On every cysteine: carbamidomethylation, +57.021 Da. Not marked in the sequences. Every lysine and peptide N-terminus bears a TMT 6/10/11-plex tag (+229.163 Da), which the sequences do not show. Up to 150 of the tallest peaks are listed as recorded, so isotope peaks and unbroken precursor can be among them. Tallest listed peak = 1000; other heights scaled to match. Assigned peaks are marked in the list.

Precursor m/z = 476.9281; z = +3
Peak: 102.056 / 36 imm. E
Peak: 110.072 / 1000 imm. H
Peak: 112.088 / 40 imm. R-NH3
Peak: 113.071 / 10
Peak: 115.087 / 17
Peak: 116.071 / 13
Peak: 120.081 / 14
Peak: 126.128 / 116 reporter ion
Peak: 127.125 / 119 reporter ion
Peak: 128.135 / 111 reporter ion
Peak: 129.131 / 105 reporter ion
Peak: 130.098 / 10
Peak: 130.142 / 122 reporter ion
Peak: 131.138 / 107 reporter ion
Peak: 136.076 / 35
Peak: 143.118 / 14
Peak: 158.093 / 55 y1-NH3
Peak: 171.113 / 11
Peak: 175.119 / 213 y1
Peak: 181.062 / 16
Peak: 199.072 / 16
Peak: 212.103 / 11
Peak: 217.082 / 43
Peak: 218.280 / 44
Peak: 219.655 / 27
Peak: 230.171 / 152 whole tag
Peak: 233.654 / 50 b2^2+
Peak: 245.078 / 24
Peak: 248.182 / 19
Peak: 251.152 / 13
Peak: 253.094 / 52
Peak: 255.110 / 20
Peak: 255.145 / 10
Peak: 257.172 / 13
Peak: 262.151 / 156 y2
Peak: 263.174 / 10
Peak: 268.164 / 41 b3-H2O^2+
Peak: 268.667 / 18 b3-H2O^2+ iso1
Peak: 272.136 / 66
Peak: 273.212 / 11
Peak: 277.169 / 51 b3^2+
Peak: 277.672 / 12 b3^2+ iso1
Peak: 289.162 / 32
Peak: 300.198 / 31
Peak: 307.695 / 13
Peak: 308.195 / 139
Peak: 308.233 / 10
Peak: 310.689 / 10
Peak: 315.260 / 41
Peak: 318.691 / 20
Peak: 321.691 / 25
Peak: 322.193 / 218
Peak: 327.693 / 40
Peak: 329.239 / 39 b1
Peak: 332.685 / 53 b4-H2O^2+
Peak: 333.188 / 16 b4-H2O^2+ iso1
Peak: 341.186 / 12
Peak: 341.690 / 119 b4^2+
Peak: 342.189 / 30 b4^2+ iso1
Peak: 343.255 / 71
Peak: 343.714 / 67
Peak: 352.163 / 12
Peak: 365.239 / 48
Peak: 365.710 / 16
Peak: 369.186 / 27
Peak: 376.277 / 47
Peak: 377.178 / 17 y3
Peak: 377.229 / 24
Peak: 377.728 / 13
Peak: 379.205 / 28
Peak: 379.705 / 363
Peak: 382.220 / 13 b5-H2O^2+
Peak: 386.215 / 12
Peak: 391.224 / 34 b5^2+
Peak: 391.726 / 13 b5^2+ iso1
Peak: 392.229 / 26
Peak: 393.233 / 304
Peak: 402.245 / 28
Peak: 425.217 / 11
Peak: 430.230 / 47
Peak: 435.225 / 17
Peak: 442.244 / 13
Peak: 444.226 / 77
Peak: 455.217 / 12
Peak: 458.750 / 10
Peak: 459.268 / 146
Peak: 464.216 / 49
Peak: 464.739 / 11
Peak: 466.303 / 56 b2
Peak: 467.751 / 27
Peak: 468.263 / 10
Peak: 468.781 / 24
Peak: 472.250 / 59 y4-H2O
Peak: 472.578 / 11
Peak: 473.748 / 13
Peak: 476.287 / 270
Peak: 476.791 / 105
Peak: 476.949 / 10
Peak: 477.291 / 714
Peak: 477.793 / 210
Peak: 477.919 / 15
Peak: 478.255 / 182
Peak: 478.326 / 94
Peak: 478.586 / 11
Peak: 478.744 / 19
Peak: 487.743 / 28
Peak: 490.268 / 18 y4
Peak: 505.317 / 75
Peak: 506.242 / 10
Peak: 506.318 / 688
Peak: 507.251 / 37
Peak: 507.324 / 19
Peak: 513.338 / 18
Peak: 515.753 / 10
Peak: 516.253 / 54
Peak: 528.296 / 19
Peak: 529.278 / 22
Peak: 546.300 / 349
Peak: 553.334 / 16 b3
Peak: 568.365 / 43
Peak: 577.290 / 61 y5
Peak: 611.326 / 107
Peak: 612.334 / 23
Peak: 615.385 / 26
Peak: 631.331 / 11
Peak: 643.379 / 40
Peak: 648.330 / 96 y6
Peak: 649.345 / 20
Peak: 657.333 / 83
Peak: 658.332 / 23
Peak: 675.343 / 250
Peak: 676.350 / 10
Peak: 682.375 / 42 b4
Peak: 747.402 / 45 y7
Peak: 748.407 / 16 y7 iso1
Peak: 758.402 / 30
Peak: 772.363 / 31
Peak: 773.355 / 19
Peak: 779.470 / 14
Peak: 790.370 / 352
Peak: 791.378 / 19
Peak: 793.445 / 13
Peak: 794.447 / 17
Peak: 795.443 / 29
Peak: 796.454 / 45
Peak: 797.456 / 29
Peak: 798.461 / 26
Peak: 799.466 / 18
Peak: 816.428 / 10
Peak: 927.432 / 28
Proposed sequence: VHSEVASLDSR
P(correct): 99%
Modified residues: only the fixed ones | Cleavages seen: 10 of 10 | Source protein: Acyl-CoA thioesterase 9 (Acot9, F7ETS0) | Residues: 379-389 | Organism: Rattus norvegicus | Precursor neutral mass: 1427.762 Da | Stretches of unproven order: none

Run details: The sample under study is from Rattus norvegicus. Conditions of this sample: material: adenohypophysis; multiplexed conditions: negative control and GnRH (gonadorelin) treated. Proteins were subjected to digestion with trypsin. Spectra from Q Exactive HF, fragmentation method HCD.